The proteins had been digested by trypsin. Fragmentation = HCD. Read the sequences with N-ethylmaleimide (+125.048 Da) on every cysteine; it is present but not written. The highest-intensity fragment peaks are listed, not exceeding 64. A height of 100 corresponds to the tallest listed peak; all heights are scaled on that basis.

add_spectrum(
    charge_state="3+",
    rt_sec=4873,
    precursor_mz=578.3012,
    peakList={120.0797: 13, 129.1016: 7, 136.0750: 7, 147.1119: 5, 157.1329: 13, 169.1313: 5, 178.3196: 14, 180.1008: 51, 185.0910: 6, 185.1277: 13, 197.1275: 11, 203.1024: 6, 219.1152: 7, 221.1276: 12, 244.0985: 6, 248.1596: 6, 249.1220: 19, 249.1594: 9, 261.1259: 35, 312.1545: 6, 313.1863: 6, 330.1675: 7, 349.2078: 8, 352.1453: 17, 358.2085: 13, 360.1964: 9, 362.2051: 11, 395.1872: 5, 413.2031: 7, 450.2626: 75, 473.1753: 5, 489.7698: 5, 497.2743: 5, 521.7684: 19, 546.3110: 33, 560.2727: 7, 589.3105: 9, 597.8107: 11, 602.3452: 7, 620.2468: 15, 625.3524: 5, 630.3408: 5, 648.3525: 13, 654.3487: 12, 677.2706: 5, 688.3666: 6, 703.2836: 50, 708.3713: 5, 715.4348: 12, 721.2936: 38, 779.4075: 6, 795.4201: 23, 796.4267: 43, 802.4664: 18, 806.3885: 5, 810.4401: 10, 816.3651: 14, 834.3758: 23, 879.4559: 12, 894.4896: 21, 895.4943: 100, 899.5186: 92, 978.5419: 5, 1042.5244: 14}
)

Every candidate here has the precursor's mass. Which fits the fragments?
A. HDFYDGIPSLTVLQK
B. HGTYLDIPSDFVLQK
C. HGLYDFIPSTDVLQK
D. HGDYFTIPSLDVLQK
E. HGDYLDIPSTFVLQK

Pick D, HGDYFTIPSLDVLQK. The b and y ions that match come to 1 for A, 1 for B, 2 for C, 10 for D and 2 for E.

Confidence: confident
Ion assignments: {"imm F": 120.0797, "y1-H2O+": 129.1016, "imm Y": 136.0750, "y1+": 147.1119, "b6-H2O++": 352.1453, "internal FTI": 362.2051, "internal PSLD": 413.2031, "y8++": 450.2626, "b4+": 473.1753, "y5+": 602.3452, "b5+": 620.2468, "internal PSLDVL": 625.3524, "b6-H2O+": 703.2836, "y6+": 715.4348, "b6+": 721.2936, "y7+": 802.4664, "b7-H2O+": 816.3651, "b7+": 834.3758, "y8+": 899.5186}